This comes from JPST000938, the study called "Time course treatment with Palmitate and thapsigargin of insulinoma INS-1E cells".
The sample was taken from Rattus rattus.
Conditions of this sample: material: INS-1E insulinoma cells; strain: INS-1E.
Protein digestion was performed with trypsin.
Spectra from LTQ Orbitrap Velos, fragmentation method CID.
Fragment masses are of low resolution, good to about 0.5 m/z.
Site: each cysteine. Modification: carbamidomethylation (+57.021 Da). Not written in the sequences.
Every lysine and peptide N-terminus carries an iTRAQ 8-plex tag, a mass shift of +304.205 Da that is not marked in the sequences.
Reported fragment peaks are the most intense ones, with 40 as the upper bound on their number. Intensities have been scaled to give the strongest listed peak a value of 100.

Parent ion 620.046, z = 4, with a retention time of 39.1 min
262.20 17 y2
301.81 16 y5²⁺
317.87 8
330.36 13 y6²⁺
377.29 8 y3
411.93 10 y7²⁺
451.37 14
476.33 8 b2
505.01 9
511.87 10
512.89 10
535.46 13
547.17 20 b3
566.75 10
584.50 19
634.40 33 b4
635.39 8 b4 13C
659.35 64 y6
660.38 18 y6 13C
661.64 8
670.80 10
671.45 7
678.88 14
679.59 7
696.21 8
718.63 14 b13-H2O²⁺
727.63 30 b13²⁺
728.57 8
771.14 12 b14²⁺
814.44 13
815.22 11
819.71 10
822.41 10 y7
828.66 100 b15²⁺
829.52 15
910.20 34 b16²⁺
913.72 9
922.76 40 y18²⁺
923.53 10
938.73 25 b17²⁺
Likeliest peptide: GNASPGAAAHDSISDYGPQDSR - firm, 99%
PTMs: only the fixed ones
Chemical formula: C95[13C]7H157N32[15N]O39
Theoretical neutral mass: 2476.1522 Da
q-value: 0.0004
Neutral mass: 2476.155 Da